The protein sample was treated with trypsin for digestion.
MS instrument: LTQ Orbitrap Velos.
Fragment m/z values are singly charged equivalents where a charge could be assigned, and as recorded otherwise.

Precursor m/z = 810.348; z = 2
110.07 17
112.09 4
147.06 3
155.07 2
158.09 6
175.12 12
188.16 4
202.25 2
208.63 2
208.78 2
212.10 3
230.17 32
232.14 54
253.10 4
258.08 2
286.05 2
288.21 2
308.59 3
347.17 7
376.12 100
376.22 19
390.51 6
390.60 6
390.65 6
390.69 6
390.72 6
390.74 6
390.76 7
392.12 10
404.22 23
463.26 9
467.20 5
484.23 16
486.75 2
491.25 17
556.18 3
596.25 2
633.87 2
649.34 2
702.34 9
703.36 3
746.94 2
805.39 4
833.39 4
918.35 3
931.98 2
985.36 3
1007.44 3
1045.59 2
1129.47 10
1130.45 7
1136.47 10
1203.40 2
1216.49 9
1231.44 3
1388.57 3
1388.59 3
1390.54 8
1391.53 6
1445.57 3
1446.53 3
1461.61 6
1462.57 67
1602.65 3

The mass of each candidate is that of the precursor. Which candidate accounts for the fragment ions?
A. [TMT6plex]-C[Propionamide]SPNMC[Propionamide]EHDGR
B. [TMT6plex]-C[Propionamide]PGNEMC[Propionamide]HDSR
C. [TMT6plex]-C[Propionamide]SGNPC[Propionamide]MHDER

Select A ([TMT6plex]-C[Propionamide]SPNMC[Propionamide]EHDGR).

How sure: 0.99
Annotation:
y1: 175.12
y2: 232.14
y3: 347.17
y4: 484.23
y7: 918.35
y9: 1129.47
y10: 1216.49
b1: 404.22
b2: 491.25
b4: 702.34
b5: 833.39
b6: 1007.44
b7: 1136.47
b9: 1388.57
b10: 1445.57
y1-NH3: 158.09
y4-NH3: 467.20
a1: 376.22
a2: 463.26
a5: 805.39
immonium H: 110.07
immonium R-NH3: 112.09
cleaved tag: 230.17